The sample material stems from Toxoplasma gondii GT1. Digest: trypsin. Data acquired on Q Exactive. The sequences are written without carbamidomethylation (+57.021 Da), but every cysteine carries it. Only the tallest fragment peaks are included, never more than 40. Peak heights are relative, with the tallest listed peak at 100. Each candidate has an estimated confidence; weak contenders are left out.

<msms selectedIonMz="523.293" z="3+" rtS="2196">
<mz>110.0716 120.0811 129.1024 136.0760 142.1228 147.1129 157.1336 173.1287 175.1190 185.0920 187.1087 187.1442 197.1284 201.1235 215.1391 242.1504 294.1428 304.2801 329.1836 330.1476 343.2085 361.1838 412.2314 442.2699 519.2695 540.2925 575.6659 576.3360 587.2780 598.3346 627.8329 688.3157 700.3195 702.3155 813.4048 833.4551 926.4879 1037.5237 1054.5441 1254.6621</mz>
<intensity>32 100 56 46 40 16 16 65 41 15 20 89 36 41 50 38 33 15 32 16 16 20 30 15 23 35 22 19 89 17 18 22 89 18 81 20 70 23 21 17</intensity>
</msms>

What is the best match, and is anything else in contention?
  ITVSLQLLCGAHQK | 0.99

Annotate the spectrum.
147.11 = y1 +K, 412.23 = y3 +HQ, 540.29 = y5 +GA, 700.32 = y6 +C, 813.40 = y7 +L, 926.49 = y8 +L, 1054.54 = y9 +Q, 1254.66 = y11 +SL, 627.83 = y11++, 215.14 = b2 +IT, 129.10 = y1-H2O, 1037.52 = y9-NH3, 197.13 = b2-H2O, 187.14 = a2, 173.13 = int(TV-CO), 187.11 = int(VS), 201.12 = int(TV), 242.15 = int(LQ), 329.18 = int(SLQ), 110.07 = immonium H

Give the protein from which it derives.
Glucose-6-phosphate 1-dehydrogenase (TGGT1_278830, S7UZN8), residues 301 to 314.

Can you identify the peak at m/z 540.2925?
Ion: y5. m/z: 540.2925. Corresponds to the last 5 residues (GAHQK), charge 1+.

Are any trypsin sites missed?
The peptide contains none.